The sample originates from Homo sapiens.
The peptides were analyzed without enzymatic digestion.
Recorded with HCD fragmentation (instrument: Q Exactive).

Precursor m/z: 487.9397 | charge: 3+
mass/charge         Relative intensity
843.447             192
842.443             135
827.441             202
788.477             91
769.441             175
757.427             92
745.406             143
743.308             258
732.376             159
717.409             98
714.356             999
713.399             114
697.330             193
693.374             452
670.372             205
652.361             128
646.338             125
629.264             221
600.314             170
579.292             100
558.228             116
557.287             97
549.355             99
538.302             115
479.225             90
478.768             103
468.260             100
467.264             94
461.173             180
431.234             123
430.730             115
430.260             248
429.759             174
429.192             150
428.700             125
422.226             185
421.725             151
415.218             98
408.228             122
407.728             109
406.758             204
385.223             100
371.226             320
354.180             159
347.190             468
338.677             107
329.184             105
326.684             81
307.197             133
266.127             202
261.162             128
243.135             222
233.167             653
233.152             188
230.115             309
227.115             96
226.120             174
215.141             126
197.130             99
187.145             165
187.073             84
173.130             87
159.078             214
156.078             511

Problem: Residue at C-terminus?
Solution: H, that is, histidine.

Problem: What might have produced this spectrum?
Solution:
- GAHYKLVPQQLAH (0.99)

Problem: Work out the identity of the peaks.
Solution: 156.08 [y1] | 227.12 [y2] | 468.26 [y4] | 693.37 [y6] | 347.19 [y6(2+)] | 266.13 [b3] | 429.19 [b4] | 557.29 [b5] | 670.37 [b6] | 769.44 [b7] | 385.22 [b7(2+)] | 226.12 [y4-NH3(2+)] | 579.29 [y5-NH3] | 338.68 [y6-NH3(2+)] | 652.36 [b6-H2O] | 326.68 [b6-H2O(2+)] | 354.18 [PQQ internal] | 467.26 [PQQL internal] | 538.30 [PQQLA internal]

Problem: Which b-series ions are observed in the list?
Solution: b3, b4, b5, b6 and b7.